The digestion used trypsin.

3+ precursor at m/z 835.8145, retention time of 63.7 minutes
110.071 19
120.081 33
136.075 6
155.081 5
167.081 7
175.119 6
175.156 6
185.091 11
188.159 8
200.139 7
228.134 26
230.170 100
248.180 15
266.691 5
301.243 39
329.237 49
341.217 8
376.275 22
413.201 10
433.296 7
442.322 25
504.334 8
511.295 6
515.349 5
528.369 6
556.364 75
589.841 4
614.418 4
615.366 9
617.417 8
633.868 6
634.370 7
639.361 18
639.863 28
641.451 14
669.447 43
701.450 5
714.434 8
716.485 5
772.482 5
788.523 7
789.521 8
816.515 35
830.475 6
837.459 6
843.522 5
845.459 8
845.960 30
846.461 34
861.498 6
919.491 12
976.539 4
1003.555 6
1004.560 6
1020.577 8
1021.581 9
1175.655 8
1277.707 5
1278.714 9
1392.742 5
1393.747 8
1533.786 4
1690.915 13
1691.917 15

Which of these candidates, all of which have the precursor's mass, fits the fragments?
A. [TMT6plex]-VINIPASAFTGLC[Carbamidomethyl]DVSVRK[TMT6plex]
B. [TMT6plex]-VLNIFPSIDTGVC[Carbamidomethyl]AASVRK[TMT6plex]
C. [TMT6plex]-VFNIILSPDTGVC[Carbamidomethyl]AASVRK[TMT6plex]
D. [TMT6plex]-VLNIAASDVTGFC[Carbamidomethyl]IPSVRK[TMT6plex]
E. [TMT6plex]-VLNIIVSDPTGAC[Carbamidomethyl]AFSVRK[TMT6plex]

The answer is [TMT6plex]-VLNIFPSIDTGVC[Carbamidomethyl]AASVRK[TMT6plex], option B. Matches among the b and y ions: 6 for A, 12 for B, 10 for C, 7 for D and 6 for E.

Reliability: confident
Identified fragments:
m/z 120.081: Imm-F
m/z 167.081: internal-PS-H2O
m/z 185.091: internal-PS
m/z 200.139: internal-LN-CO
m/z 228.134: internal-LN
m/z 230.170: tag ion
m/z 266.691: y2++
m/z 301.243: a1
m/z 329.237: b1
m/z 341.217: internal-LNI
m/z 376.275: y1
m/z 413.201: internal-PSID
m/z 442.322: b2
m/z 515.349: y2-NH3
m/z 528.369: a3
m/z 556.364: b3
m/z 614.418: y3-NH3
m/z 639.361: y10++
m/z 639.863: y10++ M+1
m/z 641.451: a4
m/z 669.447: b4
m/z 701.450: y4-NH3
m/z 772.482: y5-NH3
m/z 788.523: a5
m/z 816.515: b5
m/z 843.522: y6-NH3
m/z 845.459: y14++
m/z 1003.555: y7-NH3
m/z 1004.560: y7-NH3 M+1
m/z 1020.577: y7
m/z 1021.581: y7 M+1
m/z 1277.707: y10
m/z 1392.742: y11